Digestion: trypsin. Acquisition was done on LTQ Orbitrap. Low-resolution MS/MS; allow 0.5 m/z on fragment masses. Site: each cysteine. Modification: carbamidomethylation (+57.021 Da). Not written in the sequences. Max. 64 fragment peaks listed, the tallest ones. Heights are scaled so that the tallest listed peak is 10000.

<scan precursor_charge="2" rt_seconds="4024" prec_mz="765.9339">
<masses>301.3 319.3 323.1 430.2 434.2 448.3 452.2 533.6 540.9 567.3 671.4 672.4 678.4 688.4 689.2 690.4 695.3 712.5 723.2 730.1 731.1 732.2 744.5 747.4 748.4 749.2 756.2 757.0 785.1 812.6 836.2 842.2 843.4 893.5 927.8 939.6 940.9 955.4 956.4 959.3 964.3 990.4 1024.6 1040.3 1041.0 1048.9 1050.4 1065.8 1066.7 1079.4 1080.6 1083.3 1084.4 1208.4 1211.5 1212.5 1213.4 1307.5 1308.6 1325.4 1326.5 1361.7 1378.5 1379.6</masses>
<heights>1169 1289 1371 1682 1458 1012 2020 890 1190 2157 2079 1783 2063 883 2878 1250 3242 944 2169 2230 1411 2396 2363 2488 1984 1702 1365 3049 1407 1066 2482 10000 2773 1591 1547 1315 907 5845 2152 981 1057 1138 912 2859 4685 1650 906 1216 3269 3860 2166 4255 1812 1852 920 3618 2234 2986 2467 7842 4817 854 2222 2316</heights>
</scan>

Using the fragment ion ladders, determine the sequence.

The neutral mass is 1529.853 Da for the 2+ precursor at m/z 765.9339.

For the y series, read from the C-terminus and start from water plus a proton (19.018):
y 323.1: +304.1 = a gap of unknown composition
y 452.2: +129.1 = E
y 695.3: +243.1 = a gap that fits D + K/Q, or E + N, or G + W, or R + S (order open)
y 842.2: +146.9 = F
y 955.4: +113.2 = L/I
y 1083.3: +127.9 = K/Q
y 1212.5: +129.2 = E
y 1325.4: +112.9 = L/I
Step from the final y ion to the whole peptide (MH+): 205.5 = a gap of unknown composition

b ladder, starting at 1.007 for a proton, read from the N-terminus:
b 689.2: +688.2 = a gap of unknown composition
b 836.2: +147.0 = F
b 964.3: +128.1 = K/Q
b 1079.4: +115.1 = D
b 1208.4: +129.0 = E
b 1307.5: +99.1 = V
b 1378.5: +71.0 = A
Subtract the last b ion from the whole peptide (MH+, less water): 134.3 = a gap of unknown composition

Reading, N- to C-terminus: <gap 205.5>LE(K/Q)LF(K/Q)DEVA<gap 134.3> (unresolved stretches are given as masses). L = Leu or Ile.

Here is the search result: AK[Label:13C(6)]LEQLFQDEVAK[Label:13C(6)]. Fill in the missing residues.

205.5 Da is AK[Label:13C(6)], whose residues add up to 205.152.
134.3 Da is K[Label:13C(6)], whose residues add up to 134.115.
Whole peptide: calculated 1529.849 Da, measured 1529.853.

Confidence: 0.99
Fragment ions: 323.1 = y3, 452.2 = y4, 689.2 = b6, 690.4 = b6 isotope, 695.3 = y6, 757.0 = parent-H2O++, 836.2 = b7, 842.2 = y7, 843.4 = y7 isotope, 955.4 = y8, 956.4 = y8 isotope, 964.3 = b8, 1079.4 = b9, 1083.3 = y9, 1084.4 = y9 isotope, 1208.4 = b10, 1212.5 = y10, 1213.4 = y10 isotope, 1307.5 = b11, 1308.6 = b11 isotope, 1325.4 = y11, 1326.5 = y11 isotope, 1378.5 = b12, 1379.6 = b12 isotope